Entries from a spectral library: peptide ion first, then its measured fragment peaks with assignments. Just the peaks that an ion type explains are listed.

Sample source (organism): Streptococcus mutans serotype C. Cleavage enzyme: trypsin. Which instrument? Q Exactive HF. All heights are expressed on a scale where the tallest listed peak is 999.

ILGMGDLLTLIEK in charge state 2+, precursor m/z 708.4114
104.053	90	imm(M)
129.102	79	y1-H2O
130.086	59	y1-NH3
147.112	109	y1
197.127	56	LT-H2O internal
199.180	999	a2
215.138	62	LT internal
227.175	347	b2
258.145	79	y2-H2O
276.155	92	y2
284.196	426	b3
389.238	104	y3
502.323	142	y4
587.286	57	b6
603.369	209	y5
716.453	162	y6
829.535	124	y7
914.495	64	b9
944.561	61	y8
1001.587	355	y9
1132.628	79	y10
1189.647	684	y11
1302.730	90	y12
How sure: 99%

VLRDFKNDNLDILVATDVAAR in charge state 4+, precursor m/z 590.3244
173.092	94	AT internal
175.119	599	y1
185.165	98	a2
201.123	505	LD-CO internal
213.160	131	b2
217.081	119	TD internal
229.118	93	LD internal
300.166	99	y3-NH3
317.192	529	y3
416.261	964	y4
484.290	130	b4
531.290	721	y5
608.324	236	b10(2+)
631.353	250	b5
632.337	876	y6
657.327	134	b11-NH3(2+)
665.842	933	b11(2+)
685.361	473	y7-H2O
703.374	999	y7
722.382	593	b12(2+)
778.928	120	b13(2+)
784.425	272	y8-H2O
802.445	454	y8
988.520	111	b8
How sure: 99%

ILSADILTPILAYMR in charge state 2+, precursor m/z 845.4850
136.076	249	imm(Y)
159.076	47	SA internal
175.119	159	y1
199.180	549	a2
201.123	176	LS internal
227.175	388	b2
229.118	76	DI internal
274.103	271	SAD internal
296.196	122	b3-H2O
300.156	65	ADI internal
314.209	78	b3
342.204	48	DIL internal
387.186	385	LSAD internal
472.274	71	a5
482.259	178	b5-H2O
500.270	365	b5
613.351	129	b6
863.479	999	y7
964.526	777	y8
1060.596	56	y9-NH3
1077.610	982	y9
1190.690	219	y10
1305.724	288	y11
1376.747	64	y12
1463.785	428	y13
How sure: 99%